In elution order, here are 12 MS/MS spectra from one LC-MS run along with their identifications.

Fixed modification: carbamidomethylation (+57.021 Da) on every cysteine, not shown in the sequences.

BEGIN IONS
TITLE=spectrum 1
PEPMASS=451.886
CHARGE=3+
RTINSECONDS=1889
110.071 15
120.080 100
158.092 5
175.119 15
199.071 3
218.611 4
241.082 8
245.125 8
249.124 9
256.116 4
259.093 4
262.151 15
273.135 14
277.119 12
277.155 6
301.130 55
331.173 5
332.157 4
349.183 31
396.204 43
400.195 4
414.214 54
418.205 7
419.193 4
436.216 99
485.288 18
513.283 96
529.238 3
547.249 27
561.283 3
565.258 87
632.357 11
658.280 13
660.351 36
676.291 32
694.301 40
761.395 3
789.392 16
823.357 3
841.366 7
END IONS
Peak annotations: y1 +R (175.119); y2 +S (262.151); y3 +S (349.183); y4 +S (436.216); y4++ (218.611); y5 +E (565.258); y6 +E (694.301); y7 +F (841.366); b2 +HY (301.130); b3 +L (414.214); b4 +V (513.283); b5 +F (660.351); b6 +E (789.392); y1-NH3 (158.092); y2-NH3 (245.125); y3-H2O (331.173); y3-NH3 (332.157); y4-H2O (418.205); y4-NH3 (419.193); y5-H2O (547.249); y6-H2O (676.291); y7-H2O (823.357); b3-H2O (396.204); a2 (273.135); a4 (485.288); a5 (632.357); a6 (761.395); internal EE-H2O (241.082); internal FE-CO (249.124); internal EE (259.093); internal FE (277.119); internal YL (277.155); Imm-H (110.071); Imm-F (120.080)
Rank 1: HYLVFEESSSR
ID confidence: almost certain, 99%
Other candidates: none
Calculated monoisotopic mass: 1352.6361 Da; Order taken from the database: H1-Y2

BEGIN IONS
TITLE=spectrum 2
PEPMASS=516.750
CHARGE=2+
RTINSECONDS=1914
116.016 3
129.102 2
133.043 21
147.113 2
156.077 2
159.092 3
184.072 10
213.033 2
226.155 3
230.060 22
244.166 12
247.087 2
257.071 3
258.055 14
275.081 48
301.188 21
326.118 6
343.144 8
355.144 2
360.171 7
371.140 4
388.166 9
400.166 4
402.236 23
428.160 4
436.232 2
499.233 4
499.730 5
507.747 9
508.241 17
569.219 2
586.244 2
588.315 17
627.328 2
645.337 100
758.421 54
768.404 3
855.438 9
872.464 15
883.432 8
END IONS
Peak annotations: y1 +K (147.113); y2 +P (244.166); y3 +G (301.188); y4 +T (402.236); y5 +W (588.315); y6 +G (645.337); y7 +I (758.421); y8 +N (872.464); b2 +CN (275.081); b3 +I (388.166); y1-H2O (129.102); y2-H2O (226.155); y6-H2O (627.328); y8-NH3 (855.438); b2-H2O (257.071); b2-NH3 (258.055); b3-NH3 (371.140); b4-NH3 (428.160); a1 (133.043); a2 (247.087); a3 (360.171); parent-H2O++ (507.747); parent-NH3++ (508.241); Imm-W (159.092)
Rank 1: CNIGWTGPK
ID confidence: almost certain, 99%
Other candidates: none
Calculated monoisotopic mass: 1031.4859 Da; Order taken from the database: none

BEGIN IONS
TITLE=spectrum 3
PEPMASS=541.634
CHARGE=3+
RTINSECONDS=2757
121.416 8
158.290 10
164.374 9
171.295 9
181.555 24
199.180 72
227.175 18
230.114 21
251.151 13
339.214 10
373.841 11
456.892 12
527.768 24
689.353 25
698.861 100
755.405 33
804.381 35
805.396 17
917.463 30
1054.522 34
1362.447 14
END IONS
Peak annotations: y6 (689.353); y7 +D (804.381); y8 +I (917.463); y9 +H (1054.522); y9++ (527.768); y12++ +TQL (698.861); y13++ +I (755.405); b2 +II (227.175); a2 (199.180); internal TQ (230.114); internal LH (251.151)
Rank 1: IITQLHIDGTNIER
ID confidence: highly likely, 90%
Other candidates: none
Calculated monoisotopic mass: 1621.8788 Da; Order taken from the database: T3-L5, G9-R14

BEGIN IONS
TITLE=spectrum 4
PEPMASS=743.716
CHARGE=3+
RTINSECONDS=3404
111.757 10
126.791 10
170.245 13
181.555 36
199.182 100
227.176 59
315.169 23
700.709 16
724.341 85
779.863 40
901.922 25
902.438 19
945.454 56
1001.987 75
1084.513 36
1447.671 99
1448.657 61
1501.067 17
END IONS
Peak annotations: y9 (1084.513); y12 +PEH (1447.671); y12++ (724.341); y15++ +NIQ (901.922); y16++ +S (945.454); y17++ +I (1001.987); b2 +LI (227.176); y13-NH3++ (779.863); a2 (199.182); internal ISN (315.169)
Rank 1: LIISNIQPEHSGTYECLVR
ID confidence: highly likely, 90%
Other candidates: none
Calculated monoisotopic mass: 2228.1260 Da; Order taken from the database: N5-Q7, P8-H10, S11-R19

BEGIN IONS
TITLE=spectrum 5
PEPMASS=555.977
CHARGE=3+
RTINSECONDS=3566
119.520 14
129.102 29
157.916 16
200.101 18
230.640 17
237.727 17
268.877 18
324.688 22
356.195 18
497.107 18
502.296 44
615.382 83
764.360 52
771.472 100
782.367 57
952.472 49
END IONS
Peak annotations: y4 (502.296); y5 +L (615.382); y7 +GV (771.472); b7 (782.367); b9 +LG (952.472); y1-H2O (129.102); b7-H2O (764.360); internal LNQ (356.195)
Rank 1: LTHLDDSLGVLNQIK
ID confidence: highly likely, 90%
Other candidates: none
Calculated monoisotopic mass: 1664.9097 Da; Order taken from the database: L1-S7, N12-K15

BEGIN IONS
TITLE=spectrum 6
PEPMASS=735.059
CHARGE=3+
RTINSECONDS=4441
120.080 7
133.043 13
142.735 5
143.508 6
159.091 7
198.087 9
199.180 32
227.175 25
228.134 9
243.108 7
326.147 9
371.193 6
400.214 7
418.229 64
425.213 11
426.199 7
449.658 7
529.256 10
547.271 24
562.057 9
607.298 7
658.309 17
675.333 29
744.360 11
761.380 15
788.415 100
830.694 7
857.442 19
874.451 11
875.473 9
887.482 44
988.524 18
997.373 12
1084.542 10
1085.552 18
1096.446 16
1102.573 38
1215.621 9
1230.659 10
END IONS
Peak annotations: y4 (418.229); y5 +E (547.271); y6 +Q (675.333); y7 +I (788.415); y8 +V (887.482); y9 +T (988.524); y10 +N (1102.573); b2 +LL (227.175); b7 (761.380); y4-H2O (400.214); y5-H2O (529.256); y6-NH3 (658.309); y10-NH3 (1085.552); b7-NH3 (744.360); b8-NH3 (857.442); a2 (199.180); internal VQ (228.134); internal QN (243.108); internal IQE (371.193); Imm-F (120.080)
Rank 1: LLENSFGIVQNTVIQEPSSK
ID confidence: almost certain, 99%
Other candidates: none
Calculated monoisotopic mass: 2202.1532 Da; Order taken from the database: E3-G7, I8-Q10, P17-K20

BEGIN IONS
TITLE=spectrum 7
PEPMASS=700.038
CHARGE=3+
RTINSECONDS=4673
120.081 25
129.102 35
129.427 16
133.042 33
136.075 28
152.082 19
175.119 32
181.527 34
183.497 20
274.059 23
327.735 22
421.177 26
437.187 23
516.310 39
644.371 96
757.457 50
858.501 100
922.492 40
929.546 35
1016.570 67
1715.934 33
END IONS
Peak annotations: y1 +R (175.119); y4 +DII (516.310); y5 +Q (644.371); y6 +L (757.457); y7 +T (858.501); y8 +A (929.546); y9 +S (1016.570); b7 (922.492); Imm-F (120.081); Imm-C(cam) (133.042); Imm-Y (136.075)
Rank 1: LKQEYFLCSATLQDIIR
ID confidence: almost certain, 98%
Other candidates: none
Calculated monoisotopic mass: 2097.0929 Da; Order taken from the database: L1-L7, D14-I16

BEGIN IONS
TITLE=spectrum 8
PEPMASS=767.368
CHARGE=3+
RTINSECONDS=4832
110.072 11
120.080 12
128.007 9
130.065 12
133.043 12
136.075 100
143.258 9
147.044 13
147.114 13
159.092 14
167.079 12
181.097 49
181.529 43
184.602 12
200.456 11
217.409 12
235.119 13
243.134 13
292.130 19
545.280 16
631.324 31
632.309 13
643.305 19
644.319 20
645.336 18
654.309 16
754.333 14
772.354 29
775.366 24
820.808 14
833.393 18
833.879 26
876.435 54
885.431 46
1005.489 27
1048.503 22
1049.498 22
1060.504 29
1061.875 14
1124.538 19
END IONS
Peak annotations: y1 +K (147.114); y5 (643.305); y6 +E (772.354); y7 +L (885.431); y8 +Y (1048.503); y14++ (876.435); b2 +YQ (292.130); b9 (1124.538); y6-H2O (754.333); y17-NH3++ (1060.504); internal PH (235.119); internal LE (243.134); Imm-H (110.072); Imm-F (120.080); Imm-Y (136.075); y8 isotope (1049.498)
Rank 1: YQEQPHLIDQYLEGYFEK
ID confidence: highly likely, 90%
Other candidates: none
Calculated monoisotopic mass: 2299.0797 Da; Order taken from the database: Y1-Q2, E3-Q4, P5-D9, G14-E17

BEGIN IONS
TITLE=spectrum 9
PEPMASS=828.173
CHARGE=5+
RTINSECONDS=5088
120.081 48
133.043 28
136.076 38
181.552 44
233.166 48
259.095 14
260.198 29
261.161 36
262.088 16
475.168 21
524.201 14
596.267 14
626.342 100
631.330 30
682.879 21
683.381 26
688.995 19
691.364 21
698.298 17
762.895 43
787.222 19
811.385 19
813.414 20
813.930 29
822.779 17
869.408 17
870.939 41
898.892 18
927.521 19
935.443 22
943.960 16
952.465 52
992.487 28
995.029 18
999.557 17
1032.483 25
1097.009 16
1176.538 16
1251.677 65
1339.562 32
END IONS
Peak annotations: y2 +LK (260.198); y6 (691.364); y11 (1251.677); y11++ (626.342); y12++ +L (682.879); y13++ +C (762.895); y14++ +T (813.414); y15++ +D (870.939); y16++ +Y (952.465); y17++ +C (1032.483); y18++ +E (1097.009); b2 +FI (261.161); b6 (698.298); b7 +L (811.385); b12 (1339.562); y16-NH3++ (943.960); a2 (233.166); internal EE (259.095); internal TC (262.088); internal SEEE (475.168); Imm-F (120.081); Imm-C(cam) (133.043); Imm-Y (136.076); y12++ isotope (683.381)
Rank 1: FIYGGCLGNENNFLSEEECYDTCLPNLVHSQTDLK
ID confidence: highly likely, 90%
Other candidates: none
Calculated monoisotopic mass: 4135.8238 Da; Order taken from the database: F1-I2, Y3-C6, G8-N12, F13-E17, P25-H29, S30-D33, L34-K35

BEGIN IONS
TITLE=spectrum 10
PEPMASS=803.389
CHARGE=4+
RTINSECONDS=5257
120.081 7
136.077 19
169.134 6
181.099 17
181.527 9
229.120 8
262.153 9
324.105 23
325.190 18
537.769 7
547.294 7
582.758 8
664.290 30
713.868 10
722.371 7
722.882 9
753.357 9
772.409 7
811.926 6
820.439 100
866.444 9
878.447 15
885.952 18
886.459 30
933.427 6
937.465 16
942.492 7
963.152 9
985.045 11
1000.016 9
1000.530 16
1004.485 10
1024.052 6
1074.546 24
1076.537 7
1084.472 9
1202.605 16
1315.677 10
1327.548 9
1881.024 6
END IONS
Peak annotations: y2 +SR (262.153); y6 (753.357); y7 +I (866.444); y8 +A (937.465); y9 +H (1074.546); y9++ (537.769); y10 +Q (1202.605); y11 +I (1315.677); y12++ +Q (722.371); y14++ +PV (820.439); y14+++ (547.294); y15++ +M (885.952); y16++ +L (942.492); y17++ +D (1000.016); y25+++ (963.152); b2 +YC (324.105); b9 (1084.472); b11 +QD (1327.548); b11++ (664.290); y12-NH3++ (713.868); y14-NH3++ (811.926); internal DL (229.120); internal PVQ (325.190); Imm-F (120.081); Imm-Y (136.077); y15++ isotope (886.459)
Rank 1: YCAGEKDLFQDLMPVQIQHAINTFESR
ID confidence: almost certain, 99%
Other candidates: none
Calculated monoisotopic mass: 3209.5274 Da; Order taken from the database: Y1-C2, A3-F9, P14-V15, N22-E25, S26-R27

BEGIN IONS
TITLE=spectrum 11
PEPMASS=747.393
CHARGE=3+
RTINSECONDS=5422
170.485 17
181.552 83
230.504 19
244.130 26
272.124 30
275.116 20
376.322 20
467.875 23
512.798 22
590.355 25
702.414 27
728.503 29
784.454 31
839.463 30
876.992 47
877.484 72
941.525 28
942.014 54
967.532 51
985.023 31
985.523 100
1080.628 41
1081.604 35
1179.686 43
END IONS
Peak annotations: y6 (702.414); y7 +H (839.463); y8 +Q (967.532); y9 +L (1080.628); y10 +V (1179.686); y10++ (590.355); y13++ +FLQ (784.454); y15++ +GQ (876.992); y16++ +E (941.525); y17++ +S (985.023); b3 +DGV (272.124); a3 (244.130)
Rank 1: DGVSEGQFLQVLQHELTAIR
ID confidence: highly likely, 90%
Other candidates: none
Calculated monoisotopic mass: 2239.1597 Da; Order taken from the database: D1-V3, G6-Q7, F8-Q10, E15-R20

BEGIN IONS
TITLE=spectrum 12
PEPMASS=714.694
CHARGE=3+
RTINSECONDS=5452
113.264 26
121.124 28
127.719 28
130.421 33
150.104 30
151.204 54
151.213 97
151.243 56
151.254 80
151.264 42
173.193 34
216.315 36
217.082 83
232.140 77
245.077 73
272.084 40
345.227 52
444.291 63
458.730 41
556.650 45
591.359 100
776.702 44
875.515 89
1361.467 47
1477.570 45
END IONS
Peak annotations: y2 +GR (232.140); y3 +L (345.227); y4 +V (444.291); y5 +F (591.359); y8 +NGL (875.515); b2 +DE (245.077); a2 (217.082)
Rank 1: DEADTYLSTGTLNGLFVLGR
ID confidence: highly likely, 90%
Other candidates: none
Calculated monoisotopic mass: 2141.0641 Da; Order taken from the database: D1-E2, A3-L12, N13-L15, G19-R20

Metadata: Sample organism: Lepeophtheirus salmonis. The study characterises major vault protein paralogues in the salmon louse and their expression across tissues. A single gel band at about 100 kDa from cement of adult female lice was analysed by proteomics to identify the protein. Digestion: trypsin. These are HCD spectra acquired on Orbitrap Eclipse.